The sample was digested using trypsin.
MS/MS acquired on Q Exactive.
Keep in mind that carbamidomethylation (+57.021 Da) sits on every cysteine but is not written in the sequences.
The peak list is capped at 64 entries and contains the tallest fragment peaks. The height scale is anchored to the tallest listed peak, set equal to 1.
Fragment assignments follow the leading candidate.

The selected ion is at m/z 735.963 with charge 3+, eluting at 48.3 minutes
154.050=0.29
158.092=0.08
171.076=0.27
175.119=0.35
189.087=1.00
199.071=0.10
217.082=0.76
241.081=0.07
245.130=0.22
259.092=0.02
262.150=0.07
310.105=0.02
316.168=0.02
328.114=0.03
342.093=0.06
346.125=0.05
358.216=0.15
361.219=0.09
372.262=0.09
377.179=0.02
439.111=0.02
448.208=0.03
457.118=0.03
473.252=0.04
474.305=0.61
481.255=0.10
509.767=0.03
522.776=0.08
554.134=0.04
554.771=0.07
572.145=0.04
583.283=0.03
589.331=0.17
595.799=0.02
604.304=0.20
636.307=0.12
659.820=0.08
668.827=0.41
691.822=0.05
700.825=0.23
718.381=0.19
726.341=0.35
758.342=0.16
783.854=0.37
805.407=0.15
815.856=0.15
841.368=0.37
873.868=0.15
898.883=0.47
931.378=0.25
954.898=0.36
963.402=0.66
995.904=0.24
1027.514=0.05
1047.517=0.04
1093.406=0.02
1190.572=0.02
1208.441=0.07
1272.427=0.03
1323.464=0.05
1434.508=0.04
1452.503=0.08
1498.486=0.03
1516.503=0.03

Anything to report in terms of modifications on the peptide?
Yes. Modification list: oxidation on M10.

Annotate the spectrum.
175.119 [y1], 262.150 [y2], 361.219 [y3], 474.305 [y4], 589.331 [y5], 718.381 [y6], 805.407 [y7], 481.255 [y8 2+], 554.771 [y9 2+], 636.307 [y10 2+], 700.825 [y11 2+], 758.342 [y12 2+], 815.856 [y13 2+], 217.082 [b2], 346.125 [b3], 158.092 [y1-NH3], 522.776 [y9-CH4SO 2+], 604.304 [y10-CH4SO 2+], 668.827 [y11-CH4SO 2+], 691.822 [y11-H2O 2+], 726.341 [y12-CH4SO 2+], 783.854 [y13-CH4SO 2+], 199.071 [b2-H2O], 328.114 [b3-H2O], 189.087 [a2], 241.081 [internal-EE-H2O], 259.092 [internal-EE]

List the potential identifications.
- SEEDDDDEYM[Oxidation]RSEDIVSR [0.99]

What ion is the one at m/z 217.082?
The peak at m/z 217.082 is assigned to b2, which represents the first 2 residues (SE), charge 1+.